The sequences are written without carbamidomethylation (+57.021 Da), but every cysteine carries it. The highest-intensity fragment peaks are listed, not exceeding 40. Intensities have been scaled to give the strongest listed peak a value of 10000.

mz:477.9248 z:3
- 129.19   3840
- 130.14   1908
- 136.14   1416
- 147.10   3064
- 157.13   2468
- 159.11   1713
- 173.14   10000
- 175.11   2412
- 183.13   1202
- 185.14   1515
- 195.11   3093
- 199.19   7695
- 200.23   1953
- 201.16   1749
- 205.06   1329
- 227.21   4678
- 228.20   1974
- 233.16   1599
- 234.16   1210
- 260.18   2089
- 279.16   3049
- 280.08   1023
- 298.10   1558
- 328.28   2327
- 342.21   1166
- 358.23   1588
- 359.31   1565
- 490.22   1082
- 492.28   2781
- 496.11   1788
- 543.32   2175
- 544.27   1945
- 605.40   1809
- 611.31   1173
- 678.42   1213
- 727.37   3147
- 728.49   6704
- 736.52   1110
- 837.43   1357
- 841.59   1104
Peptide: TVGHTVTMLTMLK [high]
Modifications: none; Formula: C62H110N16O18S2; Monoisotopic mass: 1430.7625 Da; Error: -7.0 ppm; Intensity explained: 32%; Backbone bonds with an ion: 7 of 12; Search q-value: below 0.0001; Protein's organism: Prymnesium parvum
Fragment matches:
- y1, 147.10
- y2, 260.18
- y4, 492.28
- y5, 605.40
- y6, 736.52
- y7, 837.43
- b5, 496.11
- b6 2+, 298.10
- y1-H2O, 129.19
- b2-H2O, 183.13
- a2, 173.14

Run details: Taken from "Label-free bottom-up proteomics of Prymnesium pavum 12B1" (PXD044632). Sample organism: Prymnesium parvum. Recorded for this sample: strain: 12B1; material: lyophilized cell pellet; extract: tryptic peptides (urea/SDS lysate). The peptides come from proteins digested with trypsin. Instrument = Orbitrap Fusion; fragmentation = HCD. MS2 resolution: low (0.5 m/z tolerance).